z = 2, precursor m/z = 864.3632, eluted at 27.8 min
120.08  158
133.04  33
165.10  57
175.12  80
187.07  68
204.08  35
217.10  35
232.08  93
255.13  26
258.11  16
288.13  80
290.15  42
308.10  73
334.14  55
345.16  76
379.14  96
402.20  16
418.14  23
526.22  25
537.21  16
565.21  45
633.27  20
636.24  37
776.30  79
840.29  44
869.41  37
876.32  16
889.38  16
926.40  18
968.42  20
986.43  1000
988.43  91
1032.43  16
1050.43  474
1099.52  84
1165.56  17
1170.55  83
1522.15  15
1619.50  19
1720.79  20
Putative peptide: GEFC(+57.02)ALPLGM(+15.99)C(+57.02)GEDR
ID confidence: very strong, 99%
Elemental formula: C70H110N20O25S3 | Precursor mass error: +0.3 ppm | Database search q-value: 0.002 | Protein match: Kazaltype serine protease inhibitor domain containing protein (ACA1_291590, L8HLQ2)
Peak labels:
120.08: F immonium
133.04: C(cam) immonium
175.12: y1
187.07: b2
290.15: y2
334.14: b3
345.16: int C(+57.02)AL
379.14: int FC(+57.02)A
537.21: a5
565.21: b5
636.24: y5
776.30: y7-64
840.29: y7
889.38: y8-64
986.43: y9-64
1032.43: y9-18
1050.43: y9
1099.52: y10-64
1170.55: y11-64

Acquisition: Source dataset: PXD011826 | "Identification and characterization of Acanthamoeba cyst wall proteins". The sample under study is from Acanthamoeba castellanii str. Neff. Cysts bead-beaten, cyst walls purified on Percoll gradient and membrane filtration, reduced, alkylated, trypsin or chymotrypsin digestion; C18 nanoUPLC, 2-40% ACN gradient 40 or 90 min, Q Exactive or Q Exactive HF, data-dependent. Experimental condition: strain: Neff; material: purified mature cyst walls. Peptides were generated by digestion with trypsin.